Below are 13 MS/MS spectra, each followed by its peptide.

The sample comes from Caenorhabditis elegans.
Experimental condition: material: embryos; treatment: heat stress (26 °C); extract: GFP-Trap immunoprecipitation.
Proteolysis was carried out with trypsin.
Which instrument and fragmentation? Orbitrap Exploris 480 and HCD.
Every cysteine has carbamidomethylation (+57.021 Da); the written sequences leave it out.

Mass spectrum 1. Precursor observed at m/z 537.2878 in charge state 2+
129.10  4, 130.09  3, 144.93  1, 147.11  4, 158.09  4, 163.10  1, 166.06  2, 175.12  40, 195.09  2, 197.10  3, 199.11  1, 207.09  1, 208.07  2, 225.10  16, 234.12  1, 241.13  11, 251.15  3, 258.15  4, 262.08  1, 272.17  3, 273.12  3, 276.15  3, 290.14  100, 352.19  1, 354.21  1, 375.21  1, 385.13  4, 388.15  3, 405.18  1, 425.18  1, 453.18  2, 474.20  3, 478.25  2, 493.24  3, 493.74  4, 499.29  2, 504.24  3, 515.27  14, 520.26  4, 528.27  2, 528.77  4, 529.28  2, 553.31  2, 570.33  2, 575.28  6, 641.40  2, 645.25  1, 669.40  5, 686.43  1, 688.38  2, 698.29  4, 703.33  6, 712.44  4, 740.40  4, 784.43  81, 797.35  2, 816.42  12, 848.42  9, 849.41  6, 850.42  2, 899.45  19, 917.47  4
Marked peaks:
y1+	175.12
y2+	290.14
y3+	405.18
y4+	504.24
y6+	703.33
y7+	816.42
b4+	499.29
b5+	570.33
b6+	669.40
b7+	784.43
b8+	899.45
y1-NH3+	158.09
y2-NH3+	273.12
y3-NH3+	388.15
y8-NH3++	478.25
b2-NH3+	241.13
b3-NH3+	354.21
b5-NH3+	553.31
a6+	641.40
prec-NH3++	528.77
Interpretation: TRLQAVDDR - 0.99
Modifications: none
Monoisotopic mass: 1072.5625 Da
Matched intensity: 68%
Residues the ladder does not order: T1-R2

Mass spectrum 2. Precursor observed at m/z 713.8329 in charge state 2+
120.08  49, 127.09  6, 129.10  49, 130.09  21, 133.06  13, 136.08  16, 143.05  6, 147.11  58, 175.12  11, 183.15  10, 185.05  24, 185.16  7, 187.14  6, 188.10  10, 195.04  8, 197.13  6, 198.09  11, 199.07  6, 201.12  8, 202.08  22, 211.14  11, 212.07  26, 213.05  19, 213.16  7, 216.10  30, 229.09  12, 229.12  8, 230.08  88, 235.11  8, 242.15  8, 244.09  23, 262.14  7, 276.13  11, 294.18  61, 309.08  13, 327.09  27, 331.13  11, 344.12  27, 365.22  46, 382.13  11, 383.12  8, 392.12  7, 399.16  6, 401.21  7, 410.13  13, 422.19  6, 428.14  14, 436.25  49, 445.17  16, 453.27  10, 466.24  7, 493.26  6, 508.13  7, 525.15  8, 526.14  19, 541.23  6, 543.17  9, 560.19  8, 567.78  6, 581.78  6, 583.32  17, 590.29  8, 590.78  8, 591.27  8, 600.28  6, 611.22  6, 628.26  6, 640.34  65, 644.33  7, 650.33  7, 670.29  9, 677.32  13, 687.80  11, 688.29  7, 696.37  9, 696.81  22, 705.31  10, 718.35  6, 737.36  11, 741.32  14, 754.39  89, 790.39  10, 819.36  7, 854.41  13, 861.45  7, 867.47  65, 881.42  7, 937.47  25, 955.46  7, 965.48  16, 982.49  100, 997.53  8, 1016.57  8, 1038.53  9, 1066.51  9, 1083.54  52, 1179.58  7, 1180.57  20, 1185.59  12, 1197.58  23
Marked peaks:
y1+	147.11
y2+	294.18
y3+	365.22
y4+	436.25
y5+	583.32
y6+	640.34
y7+	754.39
y8+	867.47
y9+	982.49
y10+	1083.54
y11+	1197.58
b2+	230.08
b3+	344.12
b4+	445.17
b5+	560.19
y1-H2O+	129.10
y1-NH3+	130.09
y7-NH3+	737.36
y10-NH3+	1066.51
y11-H2O+	1179.58
y11-NH3+	1180.57
y11-H2O++	590.29
y11-NH3++	590.78
b2-H2O+	212.07
b2-NH3+	213.05
b3-NH3+	327.09
b4-NH3+	428.14
b5-NH3+	543.17
a2+	202.08
internal-NT-CO	188.10
internal-NT-H2O	198.09
internal-DL-CO	201.12
internal-NT	216.10
internal-NN	229.09
internal-DL	229.12
internal-GFA	276.13
immonium F	120.08
Interpretation: DNNTDLNGFAAFK - 0.99
Modifications: none
Monoisotopic mass: 1425.6525 Da
Matched intensity: 65%
Residues the ladder does not order: D1-N2

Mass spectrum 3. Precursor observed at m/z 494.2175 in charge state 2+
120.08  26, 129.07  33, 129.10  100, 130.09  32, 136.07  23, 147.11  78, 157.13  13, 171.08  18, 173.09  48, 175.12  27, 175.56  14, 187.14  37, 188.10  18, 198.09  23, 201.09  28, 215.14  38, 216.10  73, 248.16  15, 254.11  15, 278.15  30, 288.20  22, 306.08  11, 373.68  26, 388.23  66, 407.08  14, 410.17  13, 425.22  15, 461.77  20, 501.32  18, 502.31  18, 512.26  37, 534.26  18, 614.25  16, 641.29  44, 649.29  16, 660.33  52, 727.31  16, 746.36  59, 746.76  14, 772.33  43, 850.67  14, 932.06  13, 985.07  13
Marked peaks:
y1+	147.11
y2+	278.15
y3+	425.22
y4+	512.26
y5+	641.29
y6+	772.33
b2+	216.10
y1-H2O+	129.10
y1-NH3+	130.09
b2-H2O+	198.09
a2+	188.10
immonium F	120.08
Interpretation: TNMESFMK - 0.99
Modifications: none
Monoisotopic mass: 986.4201 Da
Matched intensity: 41%
Residues the ladder does not order: T1-N2

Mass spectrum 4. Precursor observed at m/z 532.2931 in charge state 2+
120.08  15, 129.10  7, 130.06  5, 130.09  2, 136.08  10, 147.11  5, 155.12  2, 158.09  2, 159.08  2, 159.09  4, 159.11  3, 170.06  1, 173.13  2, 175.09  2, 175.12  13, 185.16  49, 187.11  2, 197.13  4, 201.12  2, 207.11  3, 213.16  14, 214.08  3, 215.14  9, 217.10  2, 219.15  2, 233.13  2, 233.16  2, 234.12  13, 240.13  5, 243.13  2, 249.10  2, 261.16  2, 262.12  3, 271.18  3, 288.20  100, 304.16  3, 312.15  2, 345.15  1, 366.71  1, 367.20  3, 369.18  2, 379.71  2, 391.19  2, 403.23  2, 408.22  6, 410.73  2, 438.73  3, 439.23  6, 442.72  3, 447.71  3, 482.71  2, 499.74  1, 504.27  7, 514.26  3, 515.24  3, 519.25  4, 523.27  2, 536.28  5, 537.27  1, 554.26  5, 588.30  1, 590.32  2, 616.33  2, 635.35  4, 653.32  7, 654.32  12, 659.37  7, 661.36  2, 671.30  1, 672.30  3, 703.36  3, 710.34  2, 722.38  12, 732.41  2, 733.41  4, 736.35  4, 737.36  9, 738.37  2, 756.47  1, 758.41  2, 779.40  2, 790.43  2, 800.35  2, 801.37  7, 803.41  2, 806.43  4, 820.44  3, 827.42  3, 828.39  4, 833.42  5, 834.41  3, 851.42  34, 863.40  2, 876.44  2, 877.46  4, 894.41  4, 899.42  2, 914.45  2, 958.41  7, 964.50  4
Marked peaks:
y1+	147.11
y3+	408.22
y4+	536.28
y5+	635.35
y6+	722.38
y7+	851.42
y8+	964.50
b2+	213.16
y1-H2O+	129.10
y1-NH3+	130.09
y3-NH3+	391.19
y4-NH3+	519.25
y7-H2O+	833.42
a2+	185.16
immonium F	120.08
Interpretation: VIESVQNFK - 0.99
Modifications: none
Monoisotopic mass: 1062.5710 Da
Matched intensity: 31%
Residues the ladder does not order: N7-F8

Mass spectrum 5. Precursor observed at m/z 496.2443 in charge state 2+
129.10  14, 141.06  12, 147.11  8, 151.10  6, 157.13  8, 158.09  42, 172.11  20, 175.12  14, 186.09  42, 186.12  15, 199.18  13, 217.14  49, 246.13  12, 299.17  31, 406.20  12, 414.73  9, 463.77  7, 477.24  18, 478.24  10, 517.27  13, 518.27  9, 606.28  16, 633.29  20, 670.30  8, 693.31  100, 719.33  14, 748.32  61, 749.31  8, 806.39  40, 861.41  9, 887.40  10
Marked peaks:
y1+	175.12
y4+	406.20
y5+	477.24
y6+	606.28
y7+	693.31
y8+	806.39
b2+	186.09
b3+	299.17
a2+	158.09
Interpretation: NAISEASGSR - 0.99
Modifications: none
Monoisotopic mass: 990.4730 Da
Matched intensity: 48%
Residues the ladder does not order: N1-A2, S7-S9

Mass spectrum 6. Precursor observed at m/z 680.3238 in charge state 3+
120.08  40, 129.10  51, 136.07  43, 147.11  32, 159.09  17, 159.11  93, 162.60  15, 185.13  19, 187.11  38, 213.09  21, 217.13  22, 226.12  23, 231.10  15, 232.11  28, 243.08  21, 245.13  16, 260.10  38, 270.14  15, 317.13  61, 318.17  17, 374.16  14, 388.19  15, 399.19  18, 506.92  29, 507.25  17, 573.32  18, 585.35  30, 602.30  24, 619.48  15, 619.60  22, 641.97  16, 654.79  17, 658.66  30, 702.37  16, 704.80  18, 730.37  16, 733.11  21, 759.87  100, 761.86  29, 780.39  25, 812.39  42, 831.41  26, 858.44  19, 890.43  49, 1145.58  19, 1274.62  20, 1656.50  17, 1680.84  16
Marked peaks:
y1+	147.11
y3+	318.17
y11++	654.79
y13++	761.86
y14++	812.39
y16++	890.43
b2+	260.10
b3+	317.13
b12++	704.80
y1-H2O+	129.10
y14-CH4SO++	780.39
a2+	232.11
immonium Y	136.07
Interpretation: VCGVTTLDYDHM(ox)SILGNK - 0.90
Modifications: oxidation on M12
Monoisotopic mass: 2037.9500 Da
Matched intensity: 34%
Residues the ladder does not order: V1-C2, T6-L7, D8-M12, S13-L15, G16-N17

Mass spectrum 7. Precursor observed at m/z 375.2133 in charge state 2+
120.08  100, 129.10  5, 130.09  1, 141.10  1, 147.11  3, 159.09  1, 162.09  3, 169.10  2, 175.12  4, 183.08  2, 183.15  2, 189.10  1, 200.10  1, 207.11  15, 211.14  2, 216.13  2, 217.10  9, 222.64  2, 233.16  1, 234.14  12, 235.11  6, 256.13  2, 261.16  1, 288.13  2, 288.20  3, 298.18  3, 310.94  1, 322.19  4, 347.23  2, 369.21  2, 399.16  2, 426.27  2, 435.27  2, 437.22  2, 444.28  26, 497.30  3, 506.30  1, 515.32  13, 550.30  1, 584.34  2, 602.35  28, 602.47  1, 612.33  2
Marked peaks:
y1+	147.11
y2+	234.14
y3+	347.23
y4+	444.28
y4++	222.64
y5+	515.32
y6+	602.35
b2+	235.11
y1-H2O+	129.10
y1-NH3+	130.09
y2-H2O+	216.13
y4-H2O+	426.27
y5-H2O+	497.30
y6-H2O+	584.34
b2-H2O+	217.10
b3-H2O+	288.13
a2+	207.11
internal-AP-CO	141.10
internal-AP	169.10
internal-PL-CO	183.15
internal-PL	211.14
internal-SAP	256.13
internal-PLS	298.18
internal-SAPL	369.21
immonium F	120.08
Interpretation: FSAPLSK - 0.99
Modifications: none
Monoisotopic mass: 748.4119 Da
Matched intensity: 88%
Residues the ladder does not order: none

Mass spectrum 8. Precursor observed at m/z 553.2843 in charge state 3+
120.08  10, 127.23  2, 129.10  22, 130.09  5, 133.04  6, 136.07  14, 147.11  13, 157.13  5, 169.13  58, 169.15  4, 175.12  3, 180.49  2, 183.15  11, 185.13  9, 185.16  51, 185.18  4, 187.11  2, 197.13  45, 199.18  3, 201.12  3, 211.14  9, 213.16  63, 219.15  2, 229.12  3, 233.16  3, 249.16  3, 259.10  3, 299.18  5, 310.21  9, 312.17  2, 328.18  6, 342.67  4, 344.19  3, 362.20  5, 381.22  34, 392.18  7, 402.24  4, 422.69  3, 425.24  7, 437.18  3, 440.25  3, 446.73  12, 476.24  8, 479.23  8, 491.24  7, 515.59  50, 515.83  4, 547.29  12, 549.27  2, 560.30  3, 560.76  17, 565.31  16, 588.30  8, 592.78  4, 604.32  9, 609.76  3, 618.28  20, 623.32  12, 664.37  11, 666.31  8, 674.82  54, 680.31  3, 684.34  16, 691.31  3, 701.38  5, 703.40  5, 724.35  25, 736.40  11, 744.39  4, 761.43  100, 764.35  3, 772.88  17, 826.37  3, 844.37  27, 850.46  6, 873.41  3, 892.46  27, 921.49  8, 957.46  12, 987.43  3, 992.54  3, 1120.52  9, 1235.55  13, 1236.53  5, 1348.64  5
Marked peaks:
y1+	147.11
y3+	362.20
y4+	476.24
y5+	547.29
y6+	684.34
y6++	342.67
y7+	844.37
y7++	422.69
y8+	957.46
y8++	479.23
y9+	1120.52
y9++	560.76
y10+	1235.55
y10++	618.28
y11+	1348.64
y11++	674.82
y12++	724.35
y13++	772.88
y13+++	515.59
b2+	211.14
b3+	310.21
b6+	701.38
y1-H2O+	129.10
y1-NH3+	130.09
y3-H2O+	344.19
y10-NH3++	609.76
y11-NH3++	666.31
a2+	183.15
internal-LDY	392.18
internal-PVLD	425.24
internal-YIC	437.18
internal-VLDY	491.24
internal-PVLDY	588.30
immonium C(cam)	133.04
immonium Y	136.07
Interpretation: IPVLDYICHANSQK - 0.99
Modifications: only the fixed ones
Monoisotopic mass: 1656.8294 Da
Matched intensity: 43%
Residues the ladder does not order: S12-Q13

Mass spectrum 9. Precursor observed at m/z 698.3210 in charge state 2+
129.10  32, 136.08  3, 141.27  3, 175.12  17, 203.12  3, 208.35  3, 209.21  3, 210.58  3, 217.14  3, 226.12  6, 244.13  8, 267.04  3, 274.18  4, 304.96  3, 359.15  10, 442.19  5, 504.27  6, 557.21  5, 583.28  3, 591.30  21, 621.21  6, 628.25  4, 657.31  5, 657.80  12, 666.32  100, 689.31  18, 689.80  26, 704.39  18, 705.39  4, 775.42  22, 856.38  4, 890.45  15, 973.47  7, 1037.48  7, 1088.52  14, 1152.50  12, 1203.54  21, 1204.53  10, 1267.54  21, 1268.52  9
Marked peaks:
y1+	175.12
y4+	504.27
y5+	591.30
y6+	704.39
y7+	775.42
y8+	890.45
y9+	1037.48
y10+	1152.50
y11+	1267.54
b2+	244.13
b3+	359.15
b5+	621.21
y10-CH4SO+	1088.52
y11-CH4SO+	1203.54
b2-H2O+	226.12
b4-CH4SO+	442.19
b6-CH4SO+	628.25
prec-CH4SO++	666.32
prec-H2O++	689.31
prec-NH3++	689.80
Interpretation: KDDM(ox)DALSSLER - 0.90
Modifications: oxidation on M4
Monoisotopic mass: 1394.6348 Da
Matched intensity: 75%
Residues the ladder does not order: S9-E11

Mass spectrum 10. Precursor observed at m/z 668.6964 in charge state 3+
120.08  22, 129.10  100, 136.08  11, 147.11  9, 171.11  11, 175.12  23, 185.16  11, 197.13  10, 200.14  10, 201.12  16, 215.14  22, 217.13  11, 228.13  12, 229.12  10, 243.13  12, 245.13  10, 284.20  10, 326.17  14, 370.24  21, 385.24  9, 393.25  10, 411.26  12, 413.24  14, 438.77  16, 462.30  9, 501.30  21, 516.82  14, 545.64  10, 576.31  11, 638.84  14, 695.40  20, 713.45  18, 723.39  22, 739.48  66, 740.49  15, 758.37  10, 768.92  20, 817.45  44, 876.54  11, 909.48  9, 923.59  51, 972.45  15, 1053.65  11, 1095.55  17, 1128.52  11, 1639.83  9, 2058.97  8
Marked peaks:
y1+	175.12
y6+	739.48
y6++	370.24
y7+	876.54
y7++	438.77
y9++	516.82
y11++	638.84
y12++	695.40
y13++	768.92
y14++	817.45
b8+	972.45
b10+	1128.52
immonium F	120.08
Interpretation: (pyro)-QMKPFIEDGVHPQLLIR - 0.99
Modifications: cyclisation to pyroglutamate on the N-terminus
Monoisotopic mass: 2003.0663 Da
Matched intensity: 35%
Residues the ladder does not order: Q1-K3, E7-D8, G9-V10, P12-I16

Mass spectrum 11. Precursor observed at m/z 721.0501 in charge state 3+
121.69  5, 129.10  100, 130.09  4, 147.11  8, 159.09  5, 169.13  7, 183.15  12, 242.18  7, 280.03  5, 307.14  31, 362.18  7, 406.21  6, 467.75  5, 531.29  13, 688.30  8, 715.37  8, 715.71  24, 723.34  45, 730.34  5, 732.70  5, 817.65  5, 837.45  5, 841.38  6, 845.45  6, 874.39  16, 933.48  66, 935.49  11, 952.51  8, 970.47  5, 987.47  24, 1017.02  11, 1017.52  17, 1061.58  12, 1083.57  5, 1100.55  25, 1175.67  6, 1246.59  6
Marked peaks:
y1+	147.11
y2+	307.14
y3+	406.21
y6+	723.34
y6++	362.18
y8+	933.48
y9+	1061.58
y9++	531.29
y16++	952.51
y17++	1017.02
b6+	688.30
b7+	874.39
b8+	987.47
b9+	1100.55
y1-H2O+	129.10
y1-NH3+	130.09
prec-NH3+++	715.37
internal-IK	242.18
immonium W	159.09
y17++ isotope	1017.52
Interpretation: KEEAETWLIKPLPGYVCK - 0.99
Modifications: only the fixed ones
Monoisotopic mass: 2160.1289 Da
Matched intensity: 77%
Residues the ladder does not order: E3-T6, P11-L12, P13-Y15

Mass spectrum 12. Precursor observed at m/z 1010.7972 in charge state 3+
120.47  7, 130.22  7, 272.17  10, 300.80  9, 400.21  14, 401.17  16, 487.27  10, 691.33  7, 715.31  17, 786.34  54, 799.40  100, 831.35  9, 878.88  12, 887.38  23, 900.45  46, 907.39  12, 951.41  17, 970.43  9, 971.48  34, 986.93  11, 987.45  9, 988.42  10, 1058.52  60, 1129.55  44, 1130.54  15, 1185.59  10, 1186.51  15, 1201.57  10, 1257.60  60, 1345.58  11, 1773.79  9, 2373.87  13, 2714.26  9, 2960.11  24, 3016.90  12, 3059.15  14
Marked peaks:
y2+	272.17
y5+	487.27
y8+	799.40
y9+	900.45
y10+	971.48
y11+	1058.52
y12+	1129.55
y14+	1257.60
b3+	400.21
b6+	715.31
b7+	786.34
b9+	970.43
b11+	1186.51
b17++	887.38
b19++	951.41
b20++	986.93
b17-NH3++	878.88
b18-NH3++	907.39
internal-PSTD	401.17
Interpretation: GRWDAEAPSTDASSDNLGAASATPSQGSAPR - 0.90
Modifications: none
Monoisotopic mass: 3029.3711 Da
Matched intensity: 75%
Residues the ladder does not order: G1-W3, D4-E6, P8-S9, T10-D11, A12-L17, G18-A19, P24-Q26, G27-A29, P30-R31

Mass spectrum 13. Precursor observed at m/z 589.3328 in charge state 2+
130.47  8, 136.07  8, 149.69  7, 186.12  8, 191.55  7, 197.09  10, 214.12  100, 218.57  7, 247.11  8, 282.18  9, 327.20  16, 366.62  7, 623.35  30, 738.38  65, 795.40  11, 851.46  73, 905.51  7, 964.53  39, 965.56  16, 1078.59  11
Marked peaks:
y5+	623.35
y6+	738.38
y7+	851.46
y8+	964.53
y9+	1078.59
b2+	214.12
b3+	327.20
b2-NH3+	197.09
a2+	186.12
Interpretation: VNIIDFTLSR - 0.99
Modifications: none
Monoisotopic mass: 1176.6503 Da
Matched intensity: 79%
Residues the ladder does not order: F6-R10